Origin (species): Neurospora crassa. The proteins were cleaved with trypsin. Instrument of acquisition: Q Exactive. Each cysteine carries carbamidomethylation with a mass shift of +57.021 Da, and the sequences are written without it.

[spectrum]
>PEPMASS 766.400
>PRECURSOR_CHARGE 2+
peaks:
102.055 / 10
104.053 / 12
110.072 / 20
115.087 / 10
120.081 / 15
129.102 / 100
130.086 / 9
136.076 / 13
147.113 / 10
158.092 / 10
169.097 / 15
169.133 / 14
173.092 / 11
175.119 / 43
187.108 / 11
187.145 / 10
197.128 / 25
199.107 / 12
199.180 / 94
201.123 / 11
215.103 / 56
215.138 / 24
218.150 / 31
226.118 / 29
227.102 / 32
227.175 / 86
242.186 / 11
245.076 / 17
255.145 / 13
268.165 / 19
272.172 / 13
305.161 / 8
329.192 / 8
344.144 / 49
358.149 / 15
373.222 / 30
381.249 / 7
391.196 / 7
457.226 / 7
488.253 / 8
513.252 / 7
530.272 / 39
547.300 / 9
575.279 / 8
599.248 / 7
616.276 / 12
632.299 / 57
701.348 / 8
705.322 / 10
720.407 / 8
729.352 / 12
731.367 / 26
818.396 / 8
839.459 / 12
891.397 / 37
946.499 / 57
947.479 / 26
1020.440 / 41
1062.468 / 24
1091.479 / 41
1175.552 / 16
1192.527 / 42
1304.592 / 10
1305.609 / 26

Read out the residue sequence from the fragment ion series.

Precursor at m/z 766.400 and 2+, hence neutral mass 1530.785 Da.

y series from the C-terminal end, starting value H2O + H+ (19.018):
y1 175.119: +156.101 = R
y2 272.172: +97.053 = P
y3 373.222: +101.050 = T
y5 575.279: +202.057 = a gap (could be D + S, in either order)
y6 632.299: +57.020 = G
y7 731.367: +99.068 = V
y8 891.397: +160.030 = C(+57.02)
y9 1020.440: +129.043 = E
y10 1091.479: +71.039 = A
y11 1192.527: +101.048 = T
y12 1305.609: +113.082 = L/I
Subtract the last y ion from the whole peptide (MH+): 226.18 = perhaps L/I + L/I

Sequence with mass gaps: {226.18}LTAECVG{202.057}TPR. Each L may be isoleucine.

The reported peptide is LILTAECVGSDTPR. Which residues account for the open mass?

- LI: calculated 226.168, observed 226.18
- SD: calculated 202.059, observed 202.057
Total: 1530.771 Da calculated, 1530.785 Da from the precursor.

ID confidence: strong, 90%
Peak identities:
mz,ion
175.119,y1
272.172,y2
373.222,y3
575.279,y5
632.299,y6
731.367,y7
891.397,y8
1020.440,y9
1091.479,y10
1192.527,y11
1305.609,y12
227.175,b2
158.092,y1-NH3
255.145,y2-NH3
199.180,a2
102.055,Imm-E